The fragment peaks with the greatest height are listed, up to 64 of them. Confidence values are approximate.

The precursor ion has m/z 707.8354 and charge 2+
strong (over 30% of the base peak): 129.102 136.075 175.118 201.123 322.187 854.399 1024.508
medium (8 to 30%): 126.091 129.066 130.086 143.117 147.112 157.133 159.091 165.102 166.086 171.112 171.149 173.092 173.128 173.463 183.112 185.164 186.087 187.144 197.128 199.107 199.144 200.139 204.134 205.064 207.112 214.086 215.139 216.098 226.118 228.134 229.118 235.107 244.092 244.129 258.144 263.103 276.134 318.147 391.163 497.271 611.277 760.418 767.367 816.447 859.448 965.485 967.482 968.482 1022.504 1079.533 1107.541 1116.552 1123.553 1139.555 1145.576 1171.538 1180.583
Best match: SGVM[+15.9949]GLSGVSSDFR
Confidence in the match: very strong, 99%
Modified residues: oxidation on M4
Formula: C58H95N17O22S
Precursor mass error: +0.3 ppm
Matched intensity: 31%
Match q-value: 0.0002
Neutral mass: 1413.656 Da
Stretches of unproven order: S1-V3, G8-V9, S10-D12
Peak identities:
| m/z | ion |
|---|---|
| 175.118 | y1 |
| 226.118 | b3-H2O |
| 244.129 | b3 |
| 258.144 | internal GLS |
| 318.147 | internal M[+15.9949]GL |
| 322.187 | y2 |
| 391.163 | b4 |
| 497.271 | b6-CH4SO |
| 611.277 | y5 |
| 767.367 | y7 |
| 854.399 | y8 |
| 967.482 | y9 |
| 968.482 | y9 isotope |
| 1024.508 | y10 |
| 1107.541 | y11-CH4SO |
| 1171.538 | y11 |

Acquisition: The proteins were cleaved with trypsin. Tandem mass spectra were obtained on Orbitrap Fusion by means of HCD fragmentation.